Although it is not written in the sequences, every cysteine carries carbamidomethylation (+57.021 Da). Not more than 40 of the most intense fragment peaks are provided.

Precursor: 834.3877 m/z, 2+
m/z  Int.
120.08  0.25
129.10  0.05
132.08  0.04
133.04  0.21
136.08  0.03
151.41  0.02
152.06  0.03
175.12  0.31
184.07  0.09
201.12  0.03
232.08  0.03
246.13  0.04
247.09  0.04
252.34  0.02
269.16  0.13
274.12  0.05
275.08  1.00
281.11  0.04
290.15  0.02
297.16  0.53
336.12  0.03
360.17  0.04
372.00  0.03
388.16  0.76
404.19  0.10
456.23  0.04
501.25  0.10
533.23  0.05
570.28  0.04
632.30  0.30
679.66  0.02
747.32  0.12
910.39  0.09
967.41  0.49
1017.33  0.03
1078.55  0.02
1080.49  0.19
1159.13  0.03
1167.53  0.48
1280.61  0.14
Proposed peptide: [+43.0058]-ACLISLGYDVENDR (prob. 0.90)
Modified residues: carbamylation on the N-terminus
Elemental formula: C69H110N20O26S
Theoretical neutral mass: 1666.7621 Da
Intensity explained: 76%
Backbone bonds with an ion: 12 of 13
From protein: Alpha-actinin-4 (Actn4, P57780)
Protein positions: 793-806
Species: Mus musculus
Order taken from the database: A1-C2
Labelled peaks: 133.04 (Imm-C(cam)), 136.08 (Imm-Y), 175.12 (y1), 201.12 (internal IS), 246.13 (internal CL-CO), 247.09 (a2), 274.12 (internal CL), 275.08 (b2), 290.15 (y2), 336.12 (internal GYD), 360.17 (a3), 388.16 (b3), 404.19 (y3), 501.25 (b4), 533.23 (y4), 632.30 (y5), 747.32 (y6), 910.39 (y7), 967.41 (y8), 1080.49 (y9), 1167.53 (y10), 1280.61 (y11)

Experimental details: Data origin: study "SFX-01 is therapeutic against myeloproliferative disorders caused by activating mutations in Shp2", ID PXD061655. The sample was obtained from Mus musculus. Sample conditions: material: CD11b+ myeloid bone marrow cells; genotype: Ptpn11 D61G heterozygous; time: 2 h; medium: serum-free medium; extract: TiO2-enriched phosphopeptides. The digest was prepared with trypsin. Data were collected on Q Exactive.